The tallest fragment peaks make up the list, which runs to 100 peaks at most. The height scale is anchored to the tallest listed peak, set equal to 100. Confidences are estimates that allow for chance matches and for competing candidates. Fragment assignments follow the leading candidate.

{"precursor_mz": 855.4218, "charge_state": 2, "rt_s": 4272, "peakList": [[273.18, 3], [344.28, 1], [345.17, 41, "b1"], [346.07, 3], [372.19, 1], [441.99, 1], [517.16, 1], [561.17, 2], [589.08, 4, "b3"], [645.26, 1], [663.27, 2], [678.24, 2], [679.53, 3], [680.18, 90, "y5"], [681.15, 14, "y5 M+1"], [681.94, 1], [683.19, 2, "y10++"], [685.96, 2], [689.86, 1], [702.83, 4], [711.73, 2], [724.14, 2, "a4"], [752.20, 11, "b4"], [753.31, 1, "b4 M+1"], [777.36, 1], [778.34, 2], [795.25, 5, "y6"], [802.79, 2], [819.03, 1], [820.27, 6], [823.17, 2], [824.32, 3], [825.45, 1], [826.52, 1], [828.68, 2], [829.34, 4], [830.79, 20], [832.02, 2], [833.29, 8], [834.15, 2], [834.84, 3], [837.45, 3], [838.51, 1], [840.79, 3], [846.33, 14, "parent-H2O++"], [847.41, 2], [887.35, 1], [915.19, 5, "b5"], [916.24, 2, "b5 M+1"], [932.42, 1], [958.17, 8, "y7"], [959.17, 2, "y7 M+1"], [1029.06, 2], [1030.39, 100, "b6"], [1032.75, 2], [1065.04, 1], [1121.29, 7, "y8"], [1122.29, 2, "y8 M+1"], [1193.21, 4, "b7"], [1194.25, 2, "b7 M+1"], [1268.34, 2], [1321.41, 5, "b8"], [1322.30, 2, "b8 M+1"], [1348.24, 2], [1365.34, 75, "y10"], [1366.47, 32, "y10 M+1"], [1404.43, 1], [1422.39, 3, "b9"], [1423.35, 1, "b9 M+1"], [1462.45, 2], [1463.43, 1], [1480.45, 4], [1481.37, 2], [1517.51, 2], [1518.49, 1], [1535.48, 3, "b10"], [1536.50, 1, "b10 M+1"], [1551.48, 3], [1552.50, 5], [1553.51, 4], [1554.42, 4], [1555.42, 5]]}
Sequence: [TMT6plex]-DPFYYDYQTLR - near certain, 99%
Elemental formula: C78[13C]4H113N16[15N]O23
Precursor error: -0.5 ppm
Share of listed intensity explained: 75%
Protein: FXYD domain-containing ion transport regulator 6 (Fxyd6, Q9D164)
Stretches of unproven order: P2-F3

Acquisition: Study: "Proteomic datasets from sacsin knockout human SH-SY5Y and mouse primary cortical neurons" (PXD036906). Derived from Mus musculus. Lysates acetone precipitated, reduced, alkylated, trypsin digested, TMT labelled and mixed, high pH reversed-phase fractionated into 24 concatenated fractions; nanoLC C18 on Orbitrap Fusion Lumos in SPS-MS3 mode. Cleavage enzyme: trypsin. The fragmentation method was CID. The fragment scans are low resolution (about ±0.5 m/z).